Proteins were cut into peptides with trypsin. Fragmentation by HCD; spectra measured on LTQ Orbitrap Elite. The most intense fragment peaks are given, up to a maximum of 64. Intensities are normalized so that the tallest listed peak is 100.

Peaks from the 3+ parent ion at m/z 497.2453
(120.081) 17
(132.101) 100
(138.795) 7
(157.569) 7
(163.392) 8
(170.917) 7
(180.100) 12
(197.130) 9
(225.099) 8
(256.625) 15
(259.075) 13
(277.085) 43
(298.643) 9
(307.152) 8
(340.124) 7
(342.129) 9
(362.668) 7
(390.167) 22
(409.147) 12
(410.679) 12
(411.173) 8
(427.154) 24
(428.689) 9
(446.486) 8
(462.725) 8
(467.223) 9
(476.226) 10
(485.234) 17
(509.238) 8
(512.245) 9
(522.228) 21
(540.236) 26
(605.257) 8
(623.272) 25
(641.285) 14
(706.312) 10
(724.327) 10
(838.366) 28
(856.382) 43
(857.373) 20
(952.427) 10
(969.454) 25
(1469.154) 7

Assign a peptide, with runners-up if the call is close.
DSHSLTTNIM(+15.99)EIL (firm)

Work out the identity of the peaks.
132.10: y(1)
225.10: internal SH
259.08: internal M(+15.99)E-H2O
277.09: internal M(+15.99)E
340.12: b(3)
362.67: b(7)-H2O²⁺
390.17: internal IM(+15.99)E
409.15: b(4)-H2O
427.15: b(4)
428.69: b(8)²⁺
476.23: b(9)-H2O²⁺
485.23: b(9)²⁺
512.25: a(5)
522.23: b(5)-H2O
540.24: b(5)
623.27: b(11)²⁺
641.29: b(6)
724.33: b(7)-H2O
838.37: b(8)-H2O
856.38: b(8)
952.43: b(9)-NH3
969.45: b(9)

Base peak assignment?
The peak at m/z 132.101 is y(1): the last residue (L), charge 1+.

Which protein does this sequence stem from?
Fibrinogen alpha chain (FGA, P02671), residues 101 to 113.